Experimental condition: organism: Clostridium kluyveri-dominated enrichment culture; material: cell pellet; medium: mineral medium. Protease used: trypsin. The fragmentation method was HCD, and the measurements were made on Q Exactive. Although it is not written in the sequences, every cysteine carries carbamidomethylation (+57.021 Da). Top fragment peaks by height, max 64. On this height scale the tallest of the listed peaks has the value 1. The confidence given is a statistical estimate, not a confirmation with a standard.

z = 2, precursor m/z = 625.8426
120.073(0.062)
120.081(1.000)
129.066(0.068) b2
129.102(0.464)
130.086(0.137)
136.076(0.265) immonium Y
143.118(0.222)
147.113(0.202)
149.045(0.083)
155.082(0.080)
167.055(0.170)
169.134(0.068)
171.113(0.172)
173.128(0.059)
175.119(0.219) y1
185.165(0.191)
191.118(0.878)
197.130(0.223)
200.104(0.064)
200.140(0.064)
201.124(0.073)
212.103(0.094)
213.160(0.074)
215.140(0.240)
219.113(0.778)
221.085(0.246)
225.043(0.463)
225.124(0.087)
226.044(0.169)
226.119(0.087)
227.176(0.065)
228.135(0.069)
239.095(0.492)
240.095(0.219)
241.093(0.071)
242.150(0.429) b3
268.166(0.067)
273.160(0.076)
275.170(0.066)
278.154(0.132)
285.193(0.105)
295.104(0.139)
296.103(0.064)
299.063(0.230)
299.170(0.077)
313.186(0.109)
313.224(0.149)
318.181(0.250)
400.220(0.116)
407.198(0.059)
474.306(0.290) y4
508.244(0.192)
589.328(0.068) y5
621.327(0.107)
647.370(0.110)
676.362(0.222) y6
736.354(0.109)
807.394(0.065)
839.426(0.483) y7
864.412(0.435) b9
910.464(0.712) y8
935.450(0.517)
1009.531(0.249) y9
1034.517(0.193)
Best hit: AGLVAYSDSIVR (secure, 99%)
Modified residues: none
Molecular formula: C55H91N15O18
Mass error: +3.2 ppm
Matched intensity: 25%
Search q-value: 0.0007
Observed mass: 1249.671 Da